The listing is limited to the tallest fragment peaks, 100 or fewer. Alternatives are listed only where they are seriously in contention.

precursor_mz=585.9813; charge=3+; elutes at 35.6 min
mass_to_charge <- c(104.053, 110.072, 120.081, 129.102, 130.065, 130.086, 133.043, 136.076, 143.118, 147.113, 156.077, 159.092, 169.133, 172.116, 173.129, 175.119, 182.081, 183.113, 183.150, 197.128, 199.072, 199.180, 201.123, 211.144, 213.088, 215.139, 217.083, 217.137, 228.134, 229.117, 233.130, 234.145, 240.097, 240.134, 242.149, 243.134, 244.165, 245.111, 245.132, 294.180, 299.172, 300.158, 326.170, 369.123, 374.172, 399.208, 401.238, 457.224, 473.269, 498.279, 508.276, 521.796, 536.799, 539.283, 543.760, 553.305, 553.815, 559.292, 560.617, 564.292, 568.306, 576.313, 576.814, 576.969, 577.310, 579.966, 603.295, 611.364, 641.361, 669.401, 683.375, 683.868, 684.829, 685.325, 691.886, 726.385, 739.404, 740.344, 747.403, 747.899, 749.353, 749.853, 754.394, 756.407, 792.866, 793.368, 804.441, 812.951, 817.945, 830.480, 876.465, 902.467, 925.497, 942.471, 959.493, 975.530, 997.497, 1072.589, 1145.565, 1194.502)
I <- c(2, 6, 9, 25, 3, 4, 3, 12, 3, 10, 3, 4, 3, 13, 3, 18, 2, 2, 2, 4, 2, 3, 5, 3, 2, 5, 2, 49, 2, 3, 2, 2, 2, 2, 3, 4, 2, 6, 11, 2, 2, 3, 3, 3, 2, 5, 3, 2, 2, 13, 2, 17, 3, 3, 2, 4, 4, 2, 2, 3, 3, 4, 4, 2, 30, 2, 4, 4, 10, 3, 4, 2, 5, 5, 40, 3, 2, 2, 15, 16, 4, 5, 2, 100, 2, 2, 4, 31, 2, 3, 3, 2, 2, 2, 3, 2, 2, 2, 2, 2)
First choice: MLETLSRQWIVSHR
Reliability: 0.99
Other contenders: n/a
Elemental formula: C77H126N24O21S; Monoisotopic mass: 1754.9250 Da; Precursor mass error: -1.7 ppm; Explained intensity: 57%; Bonds covered: 10 of 13
Matched peaks: {"imm(M)": 104.053, "imm(H)": 110.072, "imm(W)": 159.092, "internal LS-CO": 173.129, "y1": 175.119, "internal LS-H2O": 183.113, "internal TL-H2O": 197.128, "internal LS": 201.123, "internal TL": 215.139, "a2": 217.137, "internal LE": 243.134, "b2": 245.132, "b3": 374.172, "y3": 399.208, "y4": 498.279, "b9-H2O²⁺": 564.292, "y9-NH3²⁺": 576.313, "y9-NH3²⁺+i": 576.814, "y5": 611.364, "y10²⁺": 641.361, "y11-NH3²⁺": 683.375, "y11²⁺": 691.886, "y12-H2O²⁺": 747.403, "y12-NH3²⁺": 747.899, "y12²⁺": 756.407, "y13-NH3²⁺": 804.441, "y13²⁺": 812.951, "y7": 925.497, "b8-NH3": 942.471, "b8": 959.493, "b9": 1145.565}

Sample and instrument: Conditions of this sample: run type: standard. Fragmented by HCD. The peptides are synthetic standards.